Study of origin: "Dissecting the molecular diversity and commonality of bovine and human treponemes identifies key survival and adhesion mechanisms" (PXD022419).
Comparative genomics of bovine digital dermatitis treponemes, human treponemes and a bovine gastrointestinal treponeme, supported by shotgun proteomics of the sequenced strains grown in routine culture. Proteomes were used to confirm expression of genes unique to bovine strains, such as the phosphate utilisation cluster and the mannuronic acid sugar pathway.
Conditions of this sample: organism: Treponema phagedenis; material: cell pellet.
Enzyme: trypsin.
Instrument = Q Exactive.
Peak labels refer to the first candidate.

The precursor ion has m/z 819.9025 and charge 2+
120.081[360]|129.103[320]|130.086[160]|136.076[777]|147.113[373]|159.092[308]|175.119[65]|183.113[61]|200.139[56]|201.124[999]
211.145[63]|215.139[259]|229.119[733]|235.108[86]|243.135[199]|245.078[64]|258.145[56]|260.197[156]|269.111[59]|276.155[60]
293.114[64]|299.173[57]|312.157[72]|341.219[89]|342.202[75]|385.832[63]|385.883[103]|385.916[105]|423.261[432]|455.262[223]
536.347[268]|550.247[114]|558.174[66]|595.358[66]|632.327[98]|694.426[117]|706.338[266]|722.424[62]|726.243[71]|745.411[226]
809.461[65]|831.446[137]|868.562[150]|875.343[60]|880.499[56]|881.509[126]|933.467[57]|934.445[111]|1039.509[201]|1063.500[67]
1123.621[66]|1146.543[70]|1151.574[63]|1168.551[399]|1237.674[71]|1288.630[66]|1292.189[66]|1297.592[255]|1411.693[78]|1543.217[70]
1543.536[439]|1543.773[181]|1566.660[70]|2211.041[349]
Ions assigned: y1 +K at 147.113, y2 +L at 260.197, y3 +Y at 423.261, y4 +I at 536.347, y5 +W at 722.424, y6 +S at 809.461, y8 +DD at 1039.509, y9 +E at 1168.551, y10 +E at 1297.592, b2 +DL at 229.119, b3 +L at 342.202, y1-H2O at 129.103, y1-NH3 at 130.086, a2 at 201.124, internal LE-CO at 215.139, internal LE at 243.135, internal ED at 245.078, imm(Y) at 136.076, imm(W) at 159.092
Top hit: DLLEEDDSWIYLK
Confidence: almost certain
Mass error: +4.9 ppm | Matched intensity: 55% | Bonds covered: 10 of 12 | Observed mass: 1637.790 Da | Order taken from the database: D1-L2